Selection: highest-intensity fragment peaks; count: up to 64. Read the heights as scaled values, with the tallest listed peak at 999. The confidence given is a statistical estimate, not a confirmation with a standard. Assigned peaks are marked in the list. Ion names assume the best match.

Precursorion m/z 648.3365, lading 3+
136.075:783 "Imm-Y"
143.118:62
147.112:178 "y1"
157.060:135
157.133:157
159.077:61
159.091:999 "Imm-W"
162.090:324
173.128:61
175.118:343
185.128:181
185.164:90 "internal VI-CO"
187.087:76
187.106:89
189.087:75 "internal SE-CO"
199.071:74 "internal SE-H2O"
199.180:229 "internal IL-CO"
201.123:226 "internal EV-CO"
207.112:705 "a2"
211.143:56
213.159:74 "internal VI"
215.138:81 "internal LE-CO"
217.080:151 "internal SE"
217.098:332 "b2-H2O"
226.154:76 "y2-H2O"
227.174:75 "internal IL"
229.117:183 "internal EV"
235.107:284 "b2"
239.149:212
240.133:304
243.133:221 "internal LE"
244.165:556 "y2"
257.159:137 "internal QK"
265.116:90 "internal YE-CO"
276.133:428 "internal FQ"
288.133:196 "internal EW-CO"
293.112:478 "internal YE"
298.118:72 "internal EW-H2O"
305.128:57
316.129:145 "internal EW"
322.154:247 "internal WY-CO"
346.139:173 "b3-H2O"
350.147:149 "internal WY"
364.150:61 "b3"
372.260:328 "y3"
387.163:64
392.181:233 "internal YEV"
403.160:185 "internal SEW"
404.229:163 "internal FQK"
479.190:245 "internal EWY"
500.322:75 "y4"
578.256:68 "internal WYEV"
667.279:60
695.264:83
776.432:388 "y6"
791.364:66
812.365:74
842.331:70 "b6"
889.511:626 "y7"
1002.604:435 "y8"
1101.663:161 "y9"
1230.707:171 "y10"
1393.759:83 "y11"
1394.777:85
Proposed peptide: FSEWYEVILEFQKPK [99%]
Elemental formula: C95H135N19O25
Precursor mass error: +0.0 ppm
Share of listed intensity explained: 81%
Measured neutral mass: 1941.988 Da

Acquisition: Sample species: Phaeodactylum tricornutum. Experimental condition: material: cells. Proteolysis was carried out with trypsin. Which instrument? Q Exactive Plus.